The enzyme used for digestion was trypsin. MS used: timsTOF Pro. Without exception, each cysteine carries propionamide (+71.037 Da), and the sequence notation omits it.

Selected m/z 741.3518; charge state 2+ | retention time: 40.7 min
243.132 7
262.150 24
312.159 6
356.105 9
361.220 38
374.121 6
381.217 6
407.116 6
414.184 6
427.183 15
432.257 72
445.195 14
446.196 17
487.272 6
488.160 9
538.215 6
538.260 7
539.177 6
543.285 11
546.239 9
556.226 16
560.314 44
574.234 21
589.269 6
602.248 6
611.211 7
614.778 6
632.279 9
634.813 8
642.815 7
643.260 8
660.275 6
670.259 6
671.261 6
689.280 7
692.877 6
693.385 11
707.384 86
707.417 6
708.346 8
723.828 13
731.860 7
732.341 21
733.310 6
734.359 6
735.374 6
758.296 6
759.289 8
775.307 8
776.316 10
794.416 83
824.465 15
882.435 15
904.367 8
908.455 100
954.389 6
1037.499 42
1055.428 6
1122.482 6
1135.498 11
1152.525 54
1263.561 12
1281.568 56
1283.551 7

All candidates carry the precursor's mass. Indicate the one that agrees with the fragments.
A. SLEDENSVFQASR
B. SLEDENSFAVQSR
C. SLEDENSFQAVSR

The answer is C. Ion matches (b and y): 10 for A, 11 for B and 13 for C.

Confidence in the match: 99%
Identified fragments:
| m/z | ion |
|---|---|
| 262.150 | y2 |
| 361.220 | y3 |
| 432.257 | y4 |
| 560.314 | y5 |
| 707.384 | y6 |
| 794.416 | y7 |
| 908.455 | y8 |
| 1037.499 | y9 |
| 1152.525 | y10 |
| 1281.568 | y11 |
| 445.195 | b4 |
| 574.234 | b5 |
| 775.307 | b7 |
| 543.285 | y5-NH3 |
| 1135.498 | y10-NH3 |
| 1263.561 | y11-H2O |
| 632.279 | y11-H2O++ |
| 312.159 | b3-H2O |
| 427.183 | b4-H2O |
| 556.226 | b5-H2O |
| 670.259 | b6-H2O |
| 904.367 | b8-H2O |
| 546.239 | a5 |
| 732.341 | parent-H2O++ |
| 243.132 | int LE |
| 374.121 | int EDE |
| 488.160 | int EDEN |